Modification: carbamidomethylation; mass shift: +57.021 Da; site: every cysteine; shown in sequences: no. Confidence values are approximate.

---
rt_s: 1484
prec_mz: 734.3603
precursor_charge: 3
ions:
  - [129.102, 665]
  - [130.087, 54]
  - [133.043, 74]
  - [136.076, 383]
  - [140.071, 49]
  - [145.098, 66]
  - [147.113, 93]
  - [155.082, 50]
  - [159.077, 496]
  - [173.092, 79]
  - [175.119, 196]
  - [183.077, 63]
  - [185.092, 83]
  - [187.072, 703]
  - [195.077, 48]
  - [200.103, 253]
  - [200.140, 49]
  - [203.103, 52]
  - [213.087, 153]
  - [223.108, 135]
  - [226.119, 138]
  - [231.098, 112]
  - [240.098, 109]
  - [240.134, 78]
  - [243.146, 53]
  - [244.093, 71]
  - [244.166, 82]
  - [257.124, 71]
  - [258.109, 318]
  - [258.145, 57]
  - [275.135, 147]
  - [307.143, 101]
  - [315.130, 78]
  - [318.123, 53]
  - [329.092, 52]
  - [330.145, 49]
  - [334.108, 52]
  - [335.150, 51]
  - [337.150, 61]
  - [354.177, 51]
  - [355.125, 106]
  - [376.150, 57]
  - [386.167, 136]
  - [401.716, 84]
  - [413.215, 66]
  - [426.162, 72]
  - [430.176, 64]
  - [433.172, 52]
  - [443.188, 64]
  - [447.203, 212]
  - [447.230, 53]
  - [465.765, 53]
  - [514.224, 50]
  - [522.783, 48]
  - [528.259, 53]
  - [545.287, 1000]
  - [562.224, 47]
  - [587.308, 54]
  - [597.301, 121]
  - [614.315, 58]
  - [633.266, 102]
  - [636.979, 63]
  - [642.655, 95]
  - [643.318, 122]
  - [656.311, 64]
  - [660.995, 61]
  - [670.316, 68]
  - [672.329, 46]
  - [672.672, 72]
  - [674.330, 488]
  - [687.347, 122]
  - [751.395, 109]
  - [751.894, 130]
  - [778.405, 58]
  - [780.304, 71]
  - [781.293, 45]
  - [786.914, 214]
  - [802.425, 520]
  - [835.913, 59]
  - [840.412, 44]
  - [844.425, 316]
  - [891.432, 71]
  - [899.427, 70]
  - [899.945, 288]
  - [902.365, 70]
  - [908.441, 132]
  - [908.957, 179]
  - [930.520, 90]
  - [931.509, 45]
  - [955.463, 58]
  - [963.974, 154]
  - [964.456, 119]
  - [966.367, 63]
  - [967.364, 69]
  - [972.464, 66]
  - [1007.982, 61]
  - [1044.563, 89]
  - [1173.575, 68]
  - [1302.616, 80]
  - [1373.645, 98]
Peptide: DAAQQDAKAEENKKEPLCR 0.99
PTMs: only the fixed ones; Calculated mass: 2200.0542 Da; Matched intensity: 56%; Backbone bonds with an ion: 16 of 18; Source protein: Ubiquitin domain-containing protein UBFD1 (UBFD1, O14562); Taxon: Homo sapiens; Measured neutral mass: 2200.059 Da; Residues the ladder does not order: D1-A2, P16-L17
Assigned peaks: {"immonium C(cam)": 133.043, "a2": 159.077, "y1": 175.119, "b2": 187.072, "internal-AQ": 200.103, "internal-AK": 200.140, "b3-H2O": 240.098, "internal-KE-H2O": 240.134, "internal-NK": 243.146, "internal-QD": 244.093, "internal-QQ": 257.124, "b3": 258.109, "internal-KE": 258.145, "internal-QDA": 315.130, "y2-NH3": 318.123, "y2": 335.150, "b4": 386.167, "y6++": 401.716, "internal-AQQD": 443.188, "y7++": 465.765, "b5": 514.224, "y8++": 522.783, "y4-NH3": 528.259, "y4": 545.287, "y9++": 587.308, "y10-NH3++": 643.318, "y5": 674.330, "y11++": 687.347, "y12++": 751.395, "y12++ isotope": 751.894, "y13-NH3++": 778.405, "y13++": 786.914, "y6": 802.425, "y14-NH3++": 835.913, "y14++": 844.425, "b9": 899.427, "y15-NH3++": 899.945, "y7": 930.520, "y16-NH3++": 963.974, "y8": 1044.563}

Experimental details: Material from Homo sapiens was analysed. Recorded for this sample: clinical group: histologically normal; time: fetal; material: liver; extract: basic reversed-phase peptide fractionation; method: basic reversed-phase fractionation, LTQ Orbitrap Elite; fraction: 19. The proteins had been digested by trypsin. These are HCD spectra.